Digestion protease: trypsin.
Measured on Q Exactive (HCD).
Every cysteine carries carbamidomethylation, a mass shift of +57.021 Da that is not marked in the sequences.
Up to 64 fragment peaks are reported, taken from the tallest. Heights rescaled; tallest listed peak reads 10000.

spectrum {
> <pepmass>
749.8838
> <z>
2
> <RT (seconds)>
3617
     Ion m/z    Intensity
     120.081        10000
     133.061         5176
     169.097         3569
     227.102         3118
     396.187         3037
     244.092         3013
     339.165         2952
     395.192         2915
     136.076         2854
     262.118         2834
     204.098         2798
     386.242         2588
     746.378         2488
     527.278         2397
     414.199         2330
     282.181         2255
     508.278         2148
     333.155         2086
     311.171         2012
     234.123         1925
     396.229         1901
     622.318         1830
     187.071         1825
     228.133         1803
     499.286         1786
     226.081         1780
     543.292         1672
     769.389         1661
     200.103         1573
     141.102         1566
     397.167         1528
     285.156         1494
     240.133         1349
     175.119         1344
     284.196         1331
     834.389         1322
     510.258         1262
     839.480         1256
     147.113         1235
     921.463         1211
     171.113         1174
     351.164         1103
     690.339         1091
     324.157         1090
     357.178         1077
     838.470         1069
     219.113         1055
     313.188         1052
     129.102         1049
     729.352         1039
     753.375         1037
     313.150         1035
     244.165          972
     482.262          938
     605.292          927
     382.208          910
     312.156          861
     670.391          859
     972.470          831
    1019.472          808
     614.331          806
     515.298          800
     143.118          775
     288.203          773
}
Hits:
1) ENLGLPEPAINFAN 0.99
Mods: none
Formula: C67H103N17O22
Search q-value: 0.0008
Cleavage: one end was not made by the enzyme
Order not shown by the fragments: E1-N2, P6-E7, P8-A9, I10-N11
Assigned peaks: 120.081 is imm(F), 133.061 is y1, 141.102 is int. PA-CO, 143.118 is int. LG-CO, 169.097 is int. PA, 171.113 is int. LG, 187.071 is y2-NH3, 204.098 is y2, 219.113 is int. FA, 226.081 is b2-H2O, 227.102 is int. PE, 228.133 is int. NL, 234.123 is int. NF-CO, 244.092 is b2, 262.118 is int. NF, 282.181 is int. PAI, 284.196 is int. LGL, 285.156 is int. NLG, 324.157 is int. PEP, 333.155 is y3-H2O, 339.165 is b3-H2O, 351.164 is y3, 357.178 is b3, 395.192 is int. PEPA, 396.187 is b4-H2O, 397.167 is b4-NH3, 414.199 is b4, 499.286 is a5, 508.278 is int. PEPAI, 510.258 is b5-NH3, 527.278 is b5, 543.292 is int. PAINF, 614.331 is int. PAINFA, 622.318 is int. PEPAIN, 729.352 is y7-NH3, 746.378 is y7, 753.375 is b7, 921.463 is b9, 972.470 is y9